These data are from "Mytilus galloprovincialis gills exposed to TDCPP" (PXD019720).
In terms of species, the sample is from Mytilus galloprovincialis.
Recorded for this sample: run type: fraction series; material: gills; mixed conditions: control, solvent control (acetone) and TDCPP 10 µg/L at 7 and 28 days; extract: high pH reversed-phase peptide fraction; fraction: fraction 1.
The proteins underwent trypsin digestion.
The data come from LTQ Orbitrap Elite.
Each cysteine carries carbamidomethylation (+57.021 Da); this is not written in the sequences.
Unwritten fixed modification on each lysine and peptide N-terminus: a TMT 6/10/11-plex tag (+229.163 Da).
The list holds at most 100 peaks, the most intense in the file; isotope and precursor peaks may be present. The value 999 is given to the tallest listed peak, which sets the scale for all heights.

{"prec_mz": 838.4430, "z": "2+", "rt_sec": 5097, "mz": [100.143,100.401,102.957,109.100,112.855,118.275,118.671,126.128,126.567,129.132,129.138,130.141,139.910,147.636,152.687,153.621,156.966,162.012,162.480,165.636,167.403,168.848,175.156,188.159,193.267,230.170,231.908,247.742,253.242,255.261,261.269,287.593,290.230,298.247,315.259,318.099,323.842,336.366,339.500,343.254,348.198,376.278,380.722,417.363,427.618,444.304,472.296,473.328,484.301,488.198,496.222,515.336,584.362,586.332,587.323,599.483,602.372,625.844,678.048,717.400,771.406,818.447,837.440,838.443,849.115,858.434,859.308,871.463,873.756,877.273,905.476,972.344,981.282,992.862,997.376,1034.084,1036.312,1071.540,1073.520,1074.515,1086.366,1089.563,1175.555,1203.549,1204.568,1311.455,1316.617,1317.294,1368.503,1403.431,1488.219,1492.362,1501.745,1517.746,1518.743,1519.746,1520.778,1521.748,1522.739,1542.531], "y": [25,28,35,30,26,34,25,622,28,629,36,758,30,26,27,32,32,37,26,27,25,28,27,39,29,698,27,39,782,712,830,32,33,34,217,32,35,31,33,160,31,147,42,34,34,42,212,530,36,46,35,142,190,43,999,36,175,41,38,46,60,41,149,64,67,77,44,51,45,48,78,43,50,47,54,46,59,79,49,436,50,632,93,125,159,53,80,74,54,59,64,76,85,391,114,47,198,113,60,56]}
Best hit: IEDPSSTDEPK (very high, 99%)
Monoisotopic mass: 1674.8718 Da | Mass error: -0.2 ppm | Intensity explained: 54% | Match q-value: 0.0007 | Order taken from the database: P4-S5
Fragment matches: y1 (376.278); y2 (473.328); y3 (602.372); y4 (717.400); y5 (818.447); y6 (905.476); y8 (1089.563); b1 (343.254); b2 (472.296); b3 (587.323); b5 (771.406); b6 (858.434); b8 (1074.515); b9 (1203.549); y3-H2O (584.362); y8-H2O (1071.540); y10-NH3 (1316.617); a1 (315.259); a2 (444.304); a9 (1175.555); parent(2+) (838.443); PSSTD internal (488.198); cleaved tag (230.170); reporter (126.128); reporter (129.132); reporter (129.138); reporter (130.141)